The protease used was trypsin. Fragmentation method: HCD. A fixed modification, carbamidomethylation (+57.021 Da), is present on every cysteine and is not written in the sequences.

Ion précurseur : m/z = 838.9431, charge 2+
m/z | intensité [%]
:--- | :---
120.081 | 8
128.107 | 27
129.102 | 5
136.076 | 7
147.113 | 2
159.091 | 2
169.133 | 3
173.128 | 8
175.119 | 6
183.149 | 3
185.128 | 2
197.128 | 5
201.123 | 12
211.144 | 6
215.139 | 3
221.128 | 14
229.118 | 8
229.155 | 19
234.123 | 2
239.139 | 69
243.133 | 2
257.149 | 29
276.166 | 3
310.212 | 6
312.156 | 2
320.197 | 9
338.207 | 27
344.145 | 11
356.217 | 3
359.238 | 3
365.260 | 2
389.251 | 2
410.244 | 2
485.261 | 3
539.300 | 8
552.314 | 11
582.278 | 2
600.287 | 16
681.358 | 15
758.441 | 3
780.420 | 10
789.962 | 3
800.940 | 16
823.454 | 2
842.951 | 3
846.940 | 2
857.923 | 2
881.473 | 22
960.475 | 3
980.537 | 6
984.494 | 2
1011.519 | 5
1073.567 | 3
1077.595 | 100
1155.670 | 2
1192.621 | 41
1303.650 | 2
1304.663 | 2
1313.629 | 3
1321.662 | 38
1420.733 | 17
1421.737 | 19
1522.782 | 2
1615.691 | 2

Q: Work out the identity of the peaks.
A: {"y1": 175.119, "y2": 276.166, "y3": 389.251, "y4": 552.314, "y5": 681.358, "y6": 780.420, "y7": 881.473, "y8": 980.537, "y9": 1077.595, "y9++": 539.300, "y10": 1192.621, "y11": 1321.662, "y12": 1420.733, "b2": 257.149, "b3": 356.217, "b4": 485.261, "b5": 600.287, "y11-H2O": 1303.650, "b2-H2O": 239.139, "b3-H2O": 338.207, "b5-H2O": 582.278, "a1": 128.107, "a2": 229.155, "internal PV-CO": 169.133, "internal TV-CO": 173.128, "internal PV": 197.128, "internal TV": 201.123, "internal IT": 215.139, "internal VE": 229.118, "internal DPV": 312.156, "internal VED": 344.145, "Y immonium": 136.076, "y11-H2O isotope": 1304.663, "y12 isotope": 1421.737}

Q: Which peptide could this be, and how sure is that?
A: (+42.01)-LTVEDPVTVEYITR, probability 0.99

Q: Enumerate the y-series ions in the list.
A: y1, y2, y3, y4, y5, y6, y7, y8, y9, y10, y11 and y12.